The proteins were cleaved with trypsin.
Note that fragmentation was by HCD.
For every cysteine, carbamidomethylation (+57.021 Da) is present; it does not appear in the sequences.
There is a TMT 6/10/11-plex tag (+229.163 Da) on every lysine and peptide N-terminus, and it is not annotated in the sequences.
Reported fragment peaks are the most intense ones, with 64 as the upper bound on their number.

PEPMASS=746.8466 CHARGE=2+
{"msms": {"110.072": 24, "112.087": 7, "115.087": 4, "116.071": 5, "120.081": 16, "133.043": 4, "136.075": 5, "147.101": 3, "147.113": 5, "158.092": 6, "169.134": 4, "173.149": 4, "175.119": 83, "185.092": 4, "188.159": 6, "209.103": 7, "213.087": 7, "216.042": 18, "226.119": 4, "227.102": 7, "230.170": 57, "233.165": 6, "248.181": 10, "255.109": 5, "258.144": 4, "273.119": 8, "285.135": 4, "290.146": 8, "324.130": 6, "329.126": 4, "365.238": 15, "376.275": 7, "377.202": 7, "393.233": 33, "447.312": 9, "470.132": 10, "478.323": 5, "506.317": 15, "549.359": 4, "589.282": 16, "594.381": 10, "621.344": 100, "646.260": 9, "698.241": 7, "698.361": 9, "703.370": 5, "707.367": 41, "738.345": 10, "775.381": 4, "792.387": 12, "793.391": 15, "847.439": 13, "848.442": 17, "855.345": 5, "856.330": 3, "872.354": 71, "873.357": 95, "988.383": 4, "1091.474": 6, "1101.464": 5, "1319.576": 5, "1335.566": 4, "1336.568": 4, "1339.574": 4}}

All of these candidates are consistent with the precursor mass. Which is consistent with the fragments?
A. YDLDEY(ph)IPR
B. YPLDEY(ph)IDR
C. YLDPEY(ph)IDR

Selected: C, YLDPEY(ph)IDR.

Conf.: near certain
Assigned peaks: immonium R-NH3 = 112.087; immonium Y = 136.075; y1-NH3 = 158.092; y1 = 175.119; int. DP-CO = 185.092; int. DP = 213.087; immonium Y(ph) = 216.042; int. PE = 227.102; intact tag = 230.170; y2-NH3 = 273.119; y2 = 290.146; a1 = 365.238; b1 = 393.233; int. PEY(ph) = 470.132; a2 = 478.323; b2 = 506.317; b3 = 621.344; y4 = 646.260; int. PEY(ph)ID = 698.241; b5 = 847.439; y6 = 872.354